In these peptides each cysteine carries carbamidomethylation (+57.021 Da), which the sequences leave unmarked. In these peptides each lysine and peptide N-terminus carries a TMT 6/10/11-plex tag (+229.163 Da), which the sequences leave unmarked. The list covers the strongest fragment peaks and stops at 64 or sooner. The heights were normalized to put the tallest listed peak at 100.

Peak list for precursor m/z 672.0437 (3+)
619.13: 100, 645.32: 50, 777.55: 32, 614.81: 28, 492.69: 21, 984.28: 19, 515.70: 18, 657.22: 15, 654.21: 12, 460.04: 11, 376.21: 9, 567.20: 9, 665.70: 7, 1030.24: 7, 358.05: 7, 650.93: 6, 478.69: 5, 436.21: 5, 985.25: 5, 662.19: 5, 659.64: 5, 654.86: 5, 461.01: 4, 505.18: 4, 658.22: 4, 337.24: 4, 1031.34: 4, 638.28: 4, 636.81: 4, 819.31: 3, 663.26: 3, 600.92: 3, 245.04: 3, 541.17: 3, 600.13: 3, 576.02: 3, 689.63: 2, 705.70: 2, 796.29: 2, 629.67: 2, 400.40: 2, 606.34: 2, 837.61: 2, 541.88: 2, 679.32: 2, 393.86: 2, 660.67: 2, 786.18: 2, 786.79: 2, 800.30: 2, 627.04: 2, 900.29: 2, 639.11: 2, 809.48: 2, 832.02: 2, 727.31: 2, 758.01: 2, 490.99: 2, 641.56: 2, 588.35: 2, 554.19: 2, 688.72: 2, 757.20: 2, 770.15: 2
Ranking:
1. FNGHDALPFLPAEK (0.99)
Elemental formula: C89[13C]8H146N20[15N]2O24 | Mass error: +0.2 ppm | Matched intensity: 27% | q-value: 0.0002 | Protein: Histone-lysine N-methyltransferase NSD2 (Nsd2, Q8BVE8) | Species: Mus musculus | Measured neutral mass: 2013.109 Da | Order not shown by the fragments: N2-A6, P8-F9, P11-A12
Matched peaks:
  376.21 y1 +K
  505.18 y2 +E
  337.24 y4²⁺ +PA
  515.70 y7²⁺ +PFL
  819.31 y13²⁺
  436.21 b6²⁺
  984.28 b7 +L
  492.69 b7²⁺
  614.81 b9²⁺ +PF
  657.22 a4
  985.25 b7+i

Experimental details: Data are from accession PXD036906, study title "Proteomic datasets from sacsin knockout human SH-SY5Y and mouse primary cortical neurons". This one is from Mus musculus. The protease here was trypsin. Peptide fragmentation: CID. Fragment masses are of low resolution, good to about 0.5 m/z.